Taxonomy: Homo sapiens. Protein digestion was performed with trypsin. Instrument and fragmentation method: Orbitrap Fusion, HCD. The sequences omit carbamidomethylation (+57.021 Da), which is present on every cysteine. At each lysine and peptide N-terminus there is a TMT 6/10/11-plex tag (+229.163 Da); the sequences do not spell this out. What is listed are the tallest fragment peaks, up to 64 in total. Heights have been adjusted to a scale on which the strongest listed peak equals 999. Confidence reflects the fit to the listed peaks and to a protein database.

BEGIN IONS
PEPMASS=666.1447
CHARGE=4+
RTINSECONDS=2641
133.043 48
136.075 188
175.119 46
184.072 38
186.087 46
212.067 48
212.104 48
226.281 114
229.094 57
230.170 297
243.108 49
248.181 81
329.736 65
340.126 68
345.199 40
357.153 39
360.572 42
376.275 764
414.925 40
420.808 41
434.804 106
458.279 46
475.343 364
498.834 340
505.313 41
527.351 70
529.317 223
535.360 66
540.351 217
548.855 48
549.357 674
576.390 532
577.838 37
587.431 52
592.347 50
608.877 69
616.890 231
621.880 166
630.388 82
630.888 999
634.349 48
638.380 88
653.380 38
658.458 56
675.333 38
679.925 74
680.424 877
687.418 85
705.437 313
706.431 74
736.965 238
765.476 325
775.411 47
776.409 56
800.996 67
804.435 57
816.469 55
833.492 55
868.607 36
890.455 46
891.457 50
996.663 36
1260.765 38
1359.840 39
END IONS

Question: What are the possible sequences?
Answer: KAPIQTYVLGANNQETVK [confident]

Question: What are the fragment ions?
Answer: immonium Y = 136.075 | internal AN = 186.087 | internal NN = 229.094 | cleaved tag = 230.170 | internal NQ = 243.108 | b2++ = 329.736 | internal NNQ = 357.153 | y1+ = 376.275 | b4++ = 434.804 | y2+ = 475.343 | b5++ = 498.834 | b6-H2O++ = 540.351 | b6++ = 549.357 | y3+ = 576.390 | b1+ = 587.431 | b7-H2O++ = 621.880 | b7++ = 630.888 | b2+ = 658.458 | b8++ = 680.424 | y4-H2O+ = 687.418 | y4+ = 705.437 | b9++ = 736.965 | b10++ = 765.476 | b11++ = 800.996 | y5-NH3+ = 816.469 | y5+ = 833.492 | b4+ = 868.607 | b5+ = 996.663 | b7+ = 1260.765 | b8+ = 1359.840

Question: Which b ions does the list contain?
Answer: b1, b2, b4, b5, b6, b7, b8, b9, b10 and b11.